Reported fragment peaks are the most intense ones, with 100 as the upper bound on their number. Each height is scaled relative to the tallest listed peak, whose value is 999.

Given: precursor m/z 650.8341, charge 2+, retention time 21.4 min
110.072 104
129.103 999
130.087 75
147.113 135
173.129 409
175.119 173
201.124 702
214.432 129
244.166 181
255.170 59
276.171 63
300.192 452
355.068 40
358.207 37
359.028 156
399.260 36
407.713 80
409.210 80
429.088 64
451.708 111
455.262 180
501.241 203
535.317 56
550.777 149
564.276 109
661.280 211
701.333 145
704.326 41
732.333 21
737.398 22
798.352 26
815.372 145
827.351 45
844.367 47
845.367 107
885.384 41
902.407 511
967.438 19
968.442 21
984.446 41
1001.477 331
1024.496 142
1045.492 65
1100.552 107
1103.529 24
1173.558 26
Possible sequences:
* SLVVSNHNSTSR, probability 0.99
Elemental formula: C52H89N19O20; Matched intensity: 55%; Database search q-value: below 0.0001; From protein: Nibrin (Nbn, Q9R207); Taxon: Mus musculus; Precursor neutral mass: 1299.654 Da; Stretches of unproven order: S1-L2, N8-S11
Interpreted peaks: y1 = 175.119; y5 = 564.276; y6 = 701.333; y7 = 815.372; y8 = 902.407; y8++ = 451.708; y9 = 1001.477; y9++ = 501.241; y10 = 1100.552; y10++ = 550.777; b2 = 201.124; b3 = 300.192; b4 = 399.260; b7 = 737.398; y7-NH3 = 798.352; y8-NH3 = 885.384; y9-NH3 = 984.446; a2 = 173.129; Imm-H = 110.072

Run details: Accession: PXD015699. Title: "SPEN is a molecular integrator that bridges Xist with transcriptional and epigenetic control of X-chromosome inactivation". The material is from Mus musculus. Recorded for this sample: material: nuclear extract; extract: GFP-trap immunoprecipitate. The protease here was trypsin. Spectra were recorded on Q Exactive HF-X using HCD fragmentation.